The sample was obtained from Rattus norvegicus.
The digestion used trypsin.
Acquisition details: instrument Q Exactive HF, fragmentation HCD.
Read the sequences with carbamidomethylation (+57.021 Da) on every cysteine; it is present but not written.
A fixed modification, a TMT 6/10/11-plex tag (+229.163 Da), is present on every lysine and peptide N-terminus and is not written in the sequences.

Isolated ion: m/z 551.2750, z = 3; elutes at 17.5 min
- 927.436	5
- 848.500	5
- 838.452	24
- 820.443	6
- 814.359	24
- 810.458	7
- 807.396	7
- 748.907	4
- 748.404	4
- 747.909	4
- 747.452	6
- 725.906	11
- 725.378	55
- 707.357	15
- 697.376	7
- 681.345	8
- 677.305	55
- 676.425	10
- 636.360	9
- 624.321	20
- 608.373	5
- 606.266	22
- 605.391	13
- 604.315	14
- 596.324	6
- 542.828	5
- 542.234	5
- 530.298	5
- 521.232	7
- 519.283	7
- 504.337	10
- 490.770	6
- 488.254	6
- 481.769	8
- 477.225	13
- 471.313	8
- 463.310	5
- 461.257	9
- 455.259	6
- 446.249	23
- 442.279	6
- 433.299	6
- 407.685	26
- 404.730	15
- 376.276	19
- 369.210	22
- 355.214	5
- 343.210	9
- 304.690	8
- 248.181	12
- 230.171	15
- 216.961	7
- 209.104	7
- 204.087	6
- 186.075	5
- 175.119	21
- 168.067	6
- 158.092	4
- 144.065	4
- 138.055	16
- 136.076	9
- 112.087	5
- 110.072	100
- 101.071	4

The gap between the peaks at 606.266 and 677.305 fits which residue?
They sit 71.039 apart, and that matches alanine (A) (residue mass 71.037).

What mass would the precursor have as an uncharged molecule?
The neutral mass is 1650.803 Da, from (m/z − 1.00728) × 3.

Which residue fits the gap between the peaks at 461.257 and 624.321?
The two peaks differ by 163.064; this matches tyrosine (Y), residue mass 163.063.

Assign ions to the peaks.
175.119 y1 | 477.225 y4 | 606.266 y5 | 677.305 y6 | 814.359 y7 | 407.685 y7++ | 461.257 b3 | 624.321 b4 | 838.452 b6 | 488.254 b7++ | 158.092 y1-NH3 | 707.357 b5-H2O | 820.443 b6-H2O | 596.324 a4 | 810.458 a6 | 209.104 internal HA | 110.072 imm(H) | 112.087 imm(R-NH3) | 136.076 imm(Y) | 230.171 cleaved tag

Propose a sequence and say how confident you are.
GSSYTIHAEGNMR
Reliability: confident, 99%

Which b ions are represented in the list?
b3, b4, b6 and b7.

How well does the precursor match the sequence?
By calculation the m/z is 551.2735, which means an error of +2.7 ppm.

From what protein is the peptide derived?
Acyl-CoA synthetase family member 3 (Acsf3, D3ZUX7), residues 479 to 491.